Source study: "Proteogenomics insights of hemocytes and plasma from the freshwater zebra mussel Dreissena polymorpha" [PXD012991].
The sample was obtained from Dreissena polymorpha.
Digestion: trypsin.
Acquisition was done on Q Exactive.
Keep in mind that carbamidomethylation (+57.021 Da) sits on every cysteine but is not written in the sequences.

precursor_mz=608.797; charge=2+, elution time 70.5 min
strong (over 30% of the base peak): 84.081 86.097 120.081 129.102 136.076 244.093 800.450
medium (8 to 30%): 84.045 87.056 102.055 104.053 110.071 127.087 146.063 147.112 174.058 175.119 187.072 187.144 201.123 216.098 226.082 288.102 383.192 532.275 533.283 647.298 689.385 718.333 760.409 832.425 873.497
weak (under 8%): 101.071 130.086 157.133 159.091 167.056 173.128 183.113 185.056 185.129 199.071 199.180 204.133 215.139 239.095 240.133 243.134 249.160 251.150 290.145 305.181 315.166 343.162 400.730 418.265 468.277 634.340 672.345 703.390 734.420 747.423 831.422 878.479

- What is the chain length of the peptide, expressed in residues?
  11 residues in total.

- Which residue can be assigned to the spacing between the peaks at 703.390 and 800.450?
  Between the peaks lies a gap of 97.060, matching proline (P), for which the residue mass is 97.053.

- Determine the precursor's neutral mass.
  1215.579 Da, calculated as (m/z − 1.00728) × 2.

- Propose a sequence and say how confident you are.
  {"(+42.01)-MNEPGIDLTGK": "99%"}

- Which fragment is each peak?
  y1 147.112
y2 204.133
y3 305.181
y4 418.265
y7 703.390
y8 800.450
y8++ 400.730
b1 174.058
b2 288.102
y1-H2O 129.102
y1-NH3 130.086
a1 146.063
int PGID 383.192
imm. E-H2O 84.045
imm. K-NH3 84.081
imm. L/I 86.097
imm. N 87.056
imm. E 102.055
imm. M 104.053

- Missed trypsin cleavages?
  It has none.

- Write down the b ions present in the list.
  b1 and b2.

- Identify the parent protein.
  PB1 domain-containing protein (DPMN_051211, A0A9D4CJ14), residues 1 to 11.